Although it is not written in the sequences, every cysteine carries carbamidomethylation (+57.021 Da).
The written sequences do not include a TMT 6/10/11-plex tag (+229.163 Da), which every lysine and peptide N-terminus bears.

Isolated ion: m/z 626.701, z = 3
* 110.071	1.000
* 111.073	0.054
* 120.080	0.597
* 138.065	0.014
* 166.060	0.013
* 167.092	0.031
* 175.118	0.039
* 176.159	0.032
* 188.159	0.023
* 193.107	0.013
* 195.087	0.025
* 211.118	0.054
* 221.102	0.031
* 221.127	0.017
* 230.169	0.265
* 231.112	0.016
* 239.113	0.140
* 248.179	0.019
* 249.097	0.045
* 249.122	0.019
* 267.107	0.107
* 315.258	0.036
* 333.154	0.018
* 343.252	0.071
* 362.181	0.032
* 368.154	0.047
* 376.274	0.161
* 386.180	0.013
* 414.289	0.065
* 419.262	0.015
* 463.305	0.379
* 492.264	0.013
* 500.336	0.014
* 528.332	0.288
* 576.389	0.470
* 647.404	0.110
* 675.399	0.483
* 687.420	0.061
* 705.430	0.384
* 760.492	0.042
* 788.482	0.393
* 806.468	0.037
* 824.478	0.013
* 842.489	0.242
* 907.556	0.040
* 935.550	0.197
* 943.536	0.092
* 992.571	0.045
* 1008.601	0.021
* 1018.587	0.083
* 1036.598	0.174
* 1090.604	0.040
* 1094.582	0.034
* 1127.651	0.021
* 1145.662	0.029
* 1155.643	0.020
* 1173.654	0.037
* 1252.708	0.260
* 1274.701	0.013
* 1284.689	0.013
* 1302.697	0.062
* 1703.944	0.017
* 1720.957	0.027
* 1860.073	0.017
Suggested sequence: LANFLFTHELSK, confident, 99%
Mods: only the fixed ones
Formula: C83[13C]8H142N18[15N]2O22
Theoretical neutral mass: 1877.0817 Da
Cleavages seen: 11 of 11
Protein: Retinol dehydrogenase 14 (NEMVEDRAFT_v1g172167, A7SMN3)
Protein positions: 219-230
Protein's organism: Nematostella vectensis
Residues whose order the peaks leave open: none
Ion assignments: y1 376.274; y2 463.305; y3 576.389; y4 705.430; y5 842.489; y6 943.536; y7 1090.604; b1 343.252; b2 414.289; b3 528.332; b4 675.399; b5 788.482; b6 935.550; b7 1036.598; b8 1173.654; b9 1302.697; y4-H2O 687.420; y5-H2O 824.478; b7-H2O 1018.587; b8-H2O 1155.643; b9-H2O 1284.689; a1 315.258; a3 500.336; a4 647.404; a5 760.492; a6 907.556; a7 1008.601; a8 1145.662; a9 1274.701; TH-CO internal 211.118; TH-H2O internal 221.102; FT-CO internal 221.127; FT-H2O internal 231.112; TH internal 239.113; HE-H2O internal 249.097; FT internal 249.122; HE internal 267.107; ANF internal 333.154; THE internal 368.154; FTH internal 386.180; Imm-H 110.071; Imm-F 120.080; tag ion 230.169; Imm-H M+1 111.073

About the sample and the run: The sample derives from Nematostella vectensis. The sample: material: decellularized mesoglea (extracellular matrix). The digest was prepared with trypsin. Instrument: Q Exactive.